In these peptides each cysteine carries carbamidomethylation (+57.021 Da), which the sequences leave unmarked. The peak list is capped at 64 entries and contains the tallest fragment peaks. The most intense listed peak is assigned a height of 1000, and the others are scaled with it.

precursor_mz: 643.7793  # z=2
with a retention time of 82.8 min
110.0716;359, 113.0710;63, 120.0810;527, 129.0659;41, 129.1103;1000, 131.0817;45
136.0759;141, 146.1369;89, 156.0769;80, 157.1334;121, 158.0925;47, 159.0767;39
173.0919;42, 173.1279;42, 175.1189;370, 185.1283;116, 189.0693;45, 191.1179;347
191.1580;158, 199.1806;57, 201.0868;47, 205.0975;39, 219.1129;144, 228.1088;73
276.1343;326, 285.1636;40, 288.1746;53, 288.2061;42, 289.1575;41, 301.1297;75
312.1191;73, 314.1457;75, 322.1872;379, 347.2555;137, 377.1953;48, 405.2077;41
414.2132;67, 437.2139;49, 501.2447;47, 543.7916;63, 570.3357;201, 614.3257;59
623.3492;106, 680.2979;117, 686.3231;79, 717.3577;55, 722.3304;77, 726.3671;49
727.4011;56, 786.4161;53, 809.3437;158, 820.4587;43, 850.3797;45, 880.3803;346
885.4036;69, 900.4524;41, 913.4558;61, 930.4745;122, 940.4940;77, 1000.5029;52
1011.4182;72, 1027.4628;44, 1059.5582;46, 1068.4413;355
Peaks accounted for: y1 at 175.1189, y2 at 322.1872, y3 at 437.2139, y5 at 680.2979, y6 at 809.3437, y7 at 880.3803, y8 at 1011.4182, y9 at 1068.4413, b2 at 219.1129, b3 at 276.1343, y1-NH3 at 158.0925, a2 at 191.1179, int. AE-CO at 173.0919, int. GM at 189.0693, int. AE at 201.0868, int. FG at 205.0975, immonium F at 120.0810
Leading candidate: AFGMAENEDFR, confident
Mods: none
Molecular formula: C55H79N15O19S
Error: +3.3 ppm
Matched intensity: 43%
Bonds covered: 8 of 10
Taxon: Homo sapiens
Observed mass: 1285.544 Da
Specificity: one end was not made by the enzyme
Order not fixed by the main ion series: A1-F2, N7-E8

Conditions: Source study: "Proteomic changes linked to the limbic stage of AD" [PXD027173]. The sample was obtained from Homo sapiens. Postmortem brain regions affected in the limbic stage of Alzheimer's disease (Braak III-IV) were compared with control brains by global proteomics, acetylation stoichiometry and phosphoproteomics. The regions are total hippocampus, CA1, entorhinal cortex and perirhinal cortex. Only 7 runs are deposited here, all from Alzheimer's disease tissue, mostly phosphoproteome runs. Recorded for this sample: material: brain tissue, entorhinal cortex; clinical group: Alzheimer's disease (Braak stage III-IV); extract: NAS-d3 chemical acetylation, unenriched peptides (global proteome and acetylome). Proteins were digested with trypsin. Instrument and fragmentation method: Q Exactive HF, HCD.